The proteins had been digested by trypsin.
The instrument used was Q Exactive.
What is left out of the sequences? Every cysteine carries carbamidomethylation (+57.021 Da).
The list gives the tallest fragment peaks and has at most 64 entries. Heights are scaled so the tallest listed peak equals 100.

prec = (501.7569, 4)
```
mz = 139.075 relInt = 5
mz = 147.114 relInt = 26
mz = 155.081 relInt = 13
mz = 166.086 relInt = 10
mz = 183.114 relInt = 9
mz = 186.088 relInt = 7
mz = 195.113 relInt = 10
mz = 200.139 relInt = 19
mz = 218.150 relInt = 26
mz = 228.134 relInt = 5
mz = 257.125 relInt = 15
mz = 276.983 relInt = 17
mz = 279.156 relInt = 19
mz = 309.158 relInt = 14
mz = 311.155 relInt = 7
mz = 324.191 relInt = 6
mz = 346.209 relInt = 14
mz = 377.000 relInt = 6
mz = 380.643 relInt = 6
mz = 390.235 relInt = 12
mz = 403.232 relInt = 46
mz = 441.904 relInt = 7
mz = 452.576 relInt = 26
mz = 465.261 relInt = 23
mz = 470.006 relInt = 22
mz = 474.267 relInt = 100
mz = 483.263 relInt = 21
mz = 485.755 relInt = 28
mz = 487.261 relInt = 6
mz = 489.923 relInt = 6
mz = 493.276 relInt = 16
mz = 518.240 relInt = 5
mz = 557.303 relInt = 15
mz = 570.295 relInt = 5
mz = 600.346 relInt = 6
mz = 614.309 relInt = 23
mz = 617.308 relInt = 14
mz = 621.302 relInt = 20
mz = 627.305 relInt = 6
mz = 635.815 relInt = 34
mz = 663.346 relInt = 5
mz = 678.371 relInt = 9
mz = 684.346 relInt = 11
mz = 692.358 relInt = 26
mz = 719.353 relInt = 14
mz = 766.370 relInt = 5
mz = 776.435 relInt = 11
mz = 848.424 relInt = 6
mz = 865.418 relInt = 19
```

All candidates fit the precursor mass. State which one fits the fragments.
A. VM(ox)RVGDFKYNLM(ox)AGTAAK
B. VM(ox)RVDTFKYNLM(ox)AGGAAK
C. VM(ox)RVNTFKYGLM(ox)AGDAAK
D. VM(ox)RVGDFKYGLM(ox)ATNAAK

VM(ox)RVDTFKYNLM(ox)AGGAAK, choice B.

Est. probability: 99%
Ions assigned:
- 474.27: y6
- 403.23: y5
- 635.82: b10^2
- 485.76: precursor-64^4
- 147.11: y1
- 692.36: b11^2
- 218.15: y2
- 621.30: y7
- 865.42: b7
- 200.14: y2-18
- 279.16: y7-64^2
- 557.30: y7-64
- 257.13: internal-AGGA
- 617.31: b5
- 346.21: y4
- 309.16: b5^2
- 183.11: b2-64
- 186.09: internal-AGG
- 311.16: y7^2
- 627.31: b10-17^2
- 848.42: y9
- 518.24: internal-M(ox)RVD
- 570.30: y11^2
- 228.13: internal-NL